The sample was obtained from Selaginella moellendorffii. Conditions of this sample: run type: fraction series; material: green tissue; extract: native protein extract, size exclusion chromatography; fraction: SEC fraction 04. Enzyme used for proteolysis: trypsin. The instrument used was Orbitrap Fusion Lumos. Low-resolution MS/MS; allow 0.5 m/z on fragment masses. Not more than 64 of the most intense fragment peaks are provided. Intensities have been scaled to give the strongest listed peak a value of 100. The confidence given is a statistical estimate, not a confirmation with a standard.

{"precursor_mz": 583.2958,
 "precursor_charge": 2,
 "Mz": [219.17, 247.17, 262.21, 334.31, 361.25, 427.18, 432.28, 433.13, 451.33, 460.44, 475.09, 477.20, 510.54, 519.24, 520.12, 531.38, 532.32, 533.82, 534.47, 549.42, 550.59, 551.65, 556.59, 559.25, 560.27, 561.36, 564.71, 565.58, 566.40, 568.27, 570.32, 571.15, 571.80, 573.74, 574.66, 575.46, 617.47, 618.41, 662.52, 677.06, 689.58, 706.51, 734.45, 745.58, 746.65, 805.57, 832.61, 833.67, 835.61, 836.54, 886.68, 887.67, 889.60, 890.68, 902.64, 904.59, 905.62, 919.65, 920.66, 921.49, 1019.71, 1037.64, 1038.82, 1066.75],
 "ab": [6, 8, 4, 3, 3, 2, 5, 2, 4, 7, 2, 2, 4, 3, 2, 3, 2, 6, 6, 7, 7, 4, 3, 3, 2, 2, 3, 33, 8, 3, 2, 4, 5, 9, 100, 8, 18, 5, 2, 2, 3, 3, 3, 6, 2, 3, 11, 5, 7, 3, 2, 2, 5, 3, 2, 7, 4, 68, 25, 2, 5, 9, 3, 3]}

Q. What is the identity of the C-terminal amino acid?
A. That is lysine (K).

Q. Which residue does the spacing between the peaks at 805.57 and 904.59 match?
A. Between the peaks lies a gap of 99.02, matching valine (V), for which the residue mass is 99.07.

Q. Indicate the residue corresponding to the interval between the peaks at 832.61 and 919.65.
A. Peak-to-peak difference 87.04; matches serine (S), residue mass 87.03.

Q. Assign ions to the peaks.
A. y2 +DK 262.21, y6 617.47, y7 +Q 745.58, y8 +S 832.61, y9 +S 919.65, y10 +F 1066.75, b3 +VFS 334.31, b5 +SQ 549.42, b7 +GQ 734.45, b8 +A 805.57, b9 +V 904.59, b10 +D 1019.71, y9-NH3 902.64, b5-H2O 531.38, b9-H2O 886.68, b9-NH3 887.67, a7 706.51, precursor-H2O^2 574.66, y6 M+1 618.41, y7 M+1 746.65, y8 M+1 833.67, b9 M+1 905.62, y9 M+1 920.66

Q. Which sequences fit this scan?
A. {"VFSSQGQAVDK": "99%"}

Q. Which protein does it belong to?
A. Uncharacterized protein (SELMODRAFT_131885, D8T4L2), residues 261 to 271 (shared; other genes: 1).